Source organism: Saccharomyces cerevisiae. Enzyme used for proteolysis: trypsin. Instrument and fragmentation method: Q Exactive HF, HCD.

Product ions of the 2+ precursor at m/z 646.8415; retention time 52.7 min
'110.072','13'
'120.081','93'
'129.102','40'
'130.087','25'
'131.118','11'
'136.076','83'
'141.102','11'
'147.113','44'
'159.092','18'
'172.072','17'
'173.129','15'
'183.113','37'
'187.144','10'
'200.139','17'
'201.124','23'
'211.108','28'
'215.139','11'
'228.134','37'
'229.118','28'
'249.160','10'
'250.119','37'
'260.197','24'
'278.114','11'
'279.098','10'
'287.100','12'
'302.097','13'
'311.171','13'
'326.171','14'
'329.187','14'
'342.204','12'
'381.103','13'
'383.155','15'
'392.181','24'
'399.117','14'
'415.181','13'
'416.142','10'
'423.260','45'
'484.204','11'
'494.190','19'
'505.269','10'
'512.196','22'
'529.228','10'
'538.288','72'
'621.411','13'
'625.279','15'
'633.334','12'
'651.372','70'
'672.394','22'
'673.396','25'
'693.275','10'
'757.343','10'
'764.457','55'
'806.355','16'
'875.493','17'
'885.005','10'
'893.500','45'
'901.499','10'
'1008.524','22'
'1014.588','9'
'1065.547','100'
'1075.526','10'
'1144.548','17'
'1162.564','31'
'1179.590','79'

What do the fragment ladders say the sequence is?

The precursor at m/z 646.8415 with charge 2+ has a neutral mass of 1291.668 Da.

y ladder from the C-terminus, baseline water + proton = 19.018:
y1 147.113: +128.095 = K
y2 260.197: +113.084 = L/I
y3 423.260: +163.063 = Y
y4 538.288: +115.028 = D
y5 651.372: +113.084 = L/I
y6 764.457: +113.085 = L/I
y7 893.500: +129.043 = E
y8 1008.524: +115.024 = D
y9 1065.547: +57.023 = G
y10 1179.590: +114.043 = N
Difference between MH+ and the last y ion: 113.09 = L/I

b series, read from the N-terminus, starting from a proton (1.007):
b2 228.134: +227.127 = a gap that could be A + R, or L/I + N, or Q + V
b(n) 529.228: +301.094 = a gap that could be D + W

The sequence assigned to this spectrum is INGDELIDYLK, and its computed mass is 1291.666 Da. Note that the steps do not separate L from I.

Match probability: 0.99
Peak identities:
* 129.102 = y1-H2O
* 130.087 = y1-NH3
* 136.076 = Imm-Y
* 147.113 = y1
* 172.072 = internal-NG
* 200.139 = a2
* 201.124 = internal-ID-CO
* 211.108 = b2-NH3
* 228.134 = b2
* 229.118 = internal-ID
* 260.197 = y2
* 279.098 = internal-DY
* 287.100 = internal-NGD
* 302.097 = internal-GDE
* 342.204 = internal-LID
* 383.155 = b4-NH3
* 392.181 = internal-IDY
* 415.181 = internal-GDEL
* 416.142 = internal-NGDE
* 423.260 = y3
* 505.269 = internal-LIDY
* 512.196 = b5-NH3
* 529.228 = b5
* 538.288 = y4
* 625.279 = b6-NH3
* 651.372 = y5
* 764.457 = y6
* 875.493 = y7-H2O
* 893.500 = y7
* 1008.524 = y8
* 1065.547 = y9
* 1162.564 = y10-NH3
* 1179.590 = y10